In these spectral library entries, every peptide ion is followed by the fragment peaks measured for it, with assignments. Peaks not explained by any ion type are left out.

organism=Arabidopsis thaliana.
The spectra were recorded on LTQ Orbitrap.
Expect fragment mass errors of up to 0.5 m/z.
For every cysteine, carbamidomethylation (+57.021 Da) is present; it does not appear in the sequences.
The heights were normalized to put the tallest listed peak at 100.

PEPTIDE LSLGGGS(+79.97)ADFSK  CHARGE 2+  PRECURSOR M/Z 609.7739
201.18/2% (b2+)
234.35/6% (y2+)
296.26/7% (b3-H2O+)
381.35/12% (y3+)
382.31/2% (y3+ M+1)
461.09/22% (y10-H3PO4++)
496.43/7% (y4+)
509.87/65% (y10++)
554.54/5% (b7-H3PO4+)
560.91/100% (parent-H3PO4++)
567.48/4% (y5+)
601.19/43% (parent-H2O++)
625.46/4% (b8-H3PO4+)
693.37/5% (y7-H3PO4+)
750.50/8% (y8-H3PO4+)
751.49/5% (y8-H3PO4+ M+1)
791.37/7% (y7+)
792.43/3% (y7+ M+1)
807.57/21% (y9-H3PO4+)
808.54/9% (y9-H3PO4+ M+1)
838.55/6% (b9+)
848.37/24% (y8+)
849.41/9% (y8+ M+1)
887.44/8% (y9-H2O+ or b10-H3PO4+)
905.50/58% (y9+)
906.51/31% (y9+ M+1)
920.54/11% (y10-H3PO4+)
921.71/5% (y10-H3PO4+ M+1)
974.60/3% (b11-H3PO4+)
1018.56/18% (y10+)
1019.54/7% (y10+ M+1)
Assignment confidence: 99%

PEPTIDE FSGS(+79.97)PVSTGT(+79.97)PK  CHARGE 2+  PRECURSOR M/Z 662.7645
207.19/3% (a2+)
235.28/3% (b2+)
244.25/5% (y2+)
361.16/15% (b4-H3PO4+)
362.34/3% (b4-H3PO4+ M+1)
425.26/4% (y3+)
468.41/3% (y9-H3PO4++)
482.28/4% (y4+)
496.89/21% (y10-H3PO4++)
540.41/3% (y11-H3PO4++)
545.79/3% (y10++)
557.30/13% (b6-H3PO4+)
558.45/4% (b6-H3PO4+ M+1)
583.43/8% (y5+)
584.43/3% (y5+ M+1)
589.39/4% (y11++)
613.86/100% (parent-H3PO4++)
652.39/2% (y6-H2O+)
654.14/34% (parent-H2O++)
670.40/7% (y6+)
745.48/3% (b8-H3PO4+)
866.54/39% (y8+)
867.57/16% (y8+ M+1)
992.39/3% (y10-H3PO4+)
993.46/2% (y10-H3PO4+ M+1)
1090.46/9% (y10+)
1091.47/5% (y10+ M+1)
Assignment confidence: 99%

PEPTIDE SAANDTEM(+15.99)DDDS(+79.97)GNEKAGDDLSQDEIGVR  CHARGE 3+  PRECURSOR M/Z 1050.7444
688.47/42% (y6+)
752.26/38% (y14++)
816.61/33% (y15++ or y7+)
903.51/98% (y8+)
904.69/49% (y8+ M+1)
961.85/20% (b19-H3PO4++)
985.70/33% (y18++)
998.58/100% (y9-H2O+)
999.49/25% (y9-H2O+ M+1)
1010.35/24% (b19++)
1016.55/38% (y9+)
1017.61/22% (y9+ M+1)
1075.85/27% (b21-H3PO4++)
1131.68/43% (y10+)
1132.79/25% (y10+ M+1)
1182.57/26% (y22-H3PO4++)
1231.89/47% (b23++ or y22++)
1247.12/30% (y23-H3PO4++)
1289.56/20% (b24++)
1297.60/29% (y24-H3PO4++)
1303.65/38% (y12+)
1346.95/82% (y24++)
1374.69/33% (y13+)
1404.35/62% (y25++)
1488.85/40% (b28++)
Assignment confidence: 98%

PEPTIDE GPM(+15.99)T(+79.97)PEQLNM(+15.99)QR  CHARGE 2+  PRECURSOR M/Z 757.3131
303.15/5% (y2+)
385.26/40% (b4-H3PO4+)
386.40/7% (b4-H3PO4+ M+1)
450.42/6% (y3+)
564.47/22% (y4+)
565.47/6% (y4+ M+1)
631.72/19% (y10-H3PO4++)
677.50/35% (y5+)
678.49/11% (y5+ M+1)
691.35/17% (b6-H2O+)
692.38/6% (b6-H2O+ M+1)
708.42/100% (parent-H3PO4++)
739.58/17% (b7-H3PO4+)
805.51/24% (y6+)
806.66/5% (y6+ M+1)
837.41/4% (b7+)
852.54/8% (b8-H3PO4+)
934.53/4% (y7+)
950.48/8% (b8+)
1031.61/82% (y8+)
1032.71/24% (y8+ M+1)
1064.46/5% (b9+)
1114.76/12% (y9-H3PO4+)
1115.82/5% (y9-H3PO4+ M+1)
Assignment confidence: 99%

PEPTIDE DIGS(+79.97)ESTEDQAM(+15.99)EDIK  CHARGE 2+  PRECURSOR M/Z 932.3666
484.26/6% (b5-H3PO4+)
504.41/7% (y4+)
571.43/13% (b6-H3PO4+)
582.42/9% (b5+)
651.47/16% (y5+)
672.28/6% (b7-H3PO4+)
722.43/17% (y6+)
723.58/8% (y6+ M+1)
769.64/32% (y14-H3PO4++)
801.45/25% (b8-H3PO4+)
802.43/12% (b8-H3PO4+ M+1)
818.30/10% (y14++)
833.53/6% (y7-NH3+)
850.46/6% (y7+)
874.81/56% (y15++)
883.51/100% (parent-H3PO4++)
899.50/5% (b8+)
916.57/9% (b9-H3PO4+)
965.52/49% (y8+)
966.55/25% (y8+ M+1)
1014.30/9% (b9+)
1015.38/5% (b9+ M+1)
1094.55/14% (y9+)
1095.39/7% (y9+ M+1)
1195.54/16% (y10+ or b11-H2O+)
1213.49/7% (b11+)
1262.46/8% (b12-H3PO4+)
1282.58/24% (y11+)
1283.64/12% (y11+ M+1)
1360.66/5% (b12+)
1604.66/8% (b14+)
1605.57/7% (b14+ M+1)
1717.62/9% (b15+)
1718.65/6% (b15+ M+1)
Assignment confidence: 98%

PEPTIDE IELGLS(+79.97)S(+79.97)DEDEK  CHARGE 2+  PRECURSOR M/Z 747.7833
243.13/4% (b2+)
276.29/3% (y2+)
391.35/3% (y3+)
520.44/4% (y4+)
526.44/5% (b5+)
578.02/19% (y10-H3PO4++)
626.84/21% (y10++)
698.97/100% (parent-H3PO4++)
739.05/3% (parent-H2O++)
802.44/3% (y6+)
871.21/3% (y7-H3PO4+)
872.34/2% (y7-H3PO4+ M+1)
969.41/7% (y7+)
970.41/4% (y7+ M+1)
1006.36/3% (b9-H3PO4+)
1041.51/7% (y9-H3PO4+)
1042.46/1% (y9-H3PO4+ M+1)
1104.34/2% (b9+)
1139.31/16% (y9+)
1140.27/6% (y9+ M+1)
1154.46/5% (y10-H3PO4+)
1155.65/3% (y10-H3PO4+ M+1)
1219.31/7% (b10+)
1220.46/4% (b10+ M+1)
1252.52/12% (y10+)
1253.38/7% (y10+ M+1)
Assignment confidence: 99%